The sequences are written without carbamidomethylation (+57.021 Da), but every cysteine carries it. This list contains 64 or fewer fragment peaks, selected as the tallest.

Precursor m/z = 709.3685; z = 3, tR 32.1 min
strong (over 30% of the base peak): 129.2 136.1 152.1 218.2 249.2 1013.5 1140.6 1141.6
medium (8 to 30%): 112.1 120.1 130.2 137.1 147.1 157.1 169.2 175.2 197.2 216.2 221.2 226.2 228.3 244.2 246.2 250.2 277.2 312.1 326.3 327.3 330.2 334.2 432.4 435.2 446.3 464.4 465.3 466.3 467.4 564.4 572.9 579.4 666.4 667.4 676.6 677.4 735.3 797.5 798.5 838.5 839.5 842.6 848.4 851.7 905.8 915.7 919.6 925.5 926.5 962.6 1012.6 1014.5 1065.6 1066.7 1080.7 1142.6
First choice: VPVEHTLDAVNIADRYDAK (99%)
Calculated mass: 2125.0804 Da
Precursor mass error: +1.5 ppm
Cleavages seen: 8 of 18
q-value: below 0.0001
Protein's organism: Escherichia coli
Precursor neutral mass: 2125.084 Da
Residues the ladder does not order: V1-P2, V3-E4, H5-D8, N11-I12, A13-D17
Matched peaks:
* 147.1 = y1
* 218.2 = y2
* 838.5 = y7
* 1065.6 = y9
* 851.7 = y15^2+
* 197.2 = b2
* 446.3 = b8^2+
* 962.6 = b9
* 129.2 = y1-H2O
* 579.4 = b11-H2O^2+
* 169.2 = a2
* 136.1 = immonium Y
* 839.5 = y7 isotope

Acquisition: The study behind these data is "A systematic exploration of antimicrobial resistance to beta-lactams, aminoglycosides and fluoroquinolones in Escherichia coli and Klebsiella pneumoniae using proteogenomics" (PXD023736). The sample under study is from Escherichia coli. Recorded for this sample: material: cell pellet; medium: Mueller-Hinton II broth; time: overnight culture. The protease here was trypsin. Fragmentation by HCD; spectra measured on Orbitrap Fusion Lumos. Fragment tolerance: 0.5 m/z.